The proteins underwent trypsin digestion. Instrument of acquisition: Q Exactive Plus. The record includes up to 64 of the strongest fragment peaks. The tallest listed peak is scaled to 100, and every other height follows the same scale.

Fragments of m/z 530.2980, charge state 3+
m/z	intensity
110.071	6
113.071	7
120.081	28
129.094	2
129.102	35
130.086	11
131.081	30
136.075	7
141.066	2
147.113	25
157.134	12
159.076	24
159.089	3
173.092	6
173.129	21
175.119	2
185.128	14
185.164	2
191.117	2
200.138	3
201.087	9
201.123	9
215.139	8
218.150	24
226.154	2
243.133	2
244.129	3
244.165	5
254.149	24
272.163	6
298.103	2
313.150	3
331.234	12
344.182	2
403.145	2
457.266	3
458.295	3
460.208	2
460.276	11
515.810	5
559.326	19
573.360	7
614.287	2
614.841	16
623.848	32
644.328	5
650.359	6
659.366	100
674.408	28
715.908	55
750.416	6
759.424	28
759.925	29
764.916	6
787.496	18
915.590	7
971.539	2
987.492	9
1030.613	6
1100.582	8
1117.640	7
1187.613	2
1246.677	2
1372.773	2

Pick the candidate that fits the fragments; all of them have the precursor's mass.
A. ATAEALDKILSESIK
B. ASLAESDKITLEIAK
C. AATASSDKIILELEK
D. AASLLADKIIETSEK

The answer is B, ASLAESDKITLEIAK. b and y ions that find a matching peak: 4 for A, 20 for B, 3 for C and 4 for D.

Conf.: confident
Labelled peaks:
mz,ion
129.10,y1-H2O
130.09,y1-NH3
131.08,a2
141.07,b2-H2O
147.11,y1
157.13,LA-CO internal
159.08,b2
173.09,AE-CO internal
185.13,LA internal
200.14,y2-H2O
201.09,AE internal
201.12,y2-NH3
215.14,IT internal
218.15,y2
243.13,LE internal
244.13,DK internal
244.17,a3
254.15,b3-H2O
272.16,b3
331.23,y3
344.18,TLE internal
403.15,AESD internal
457.27,ITLE internal
458.30,y8^2
460.28,y4
515.81,y9^2
559.33,y10^2
573.36,y5
614.84,y11-H2O^2
623.85,y11^2
650.36,y12-H2O^2
659.37,y12^2
674.41,y6
715.91,y13^2
750.42,y14-H2O^2
759.42,y14^2
759.93,y14^2+i
787.50,y7
915.59,y8
1030.61,y9
1117.64,y10
1246.68,y11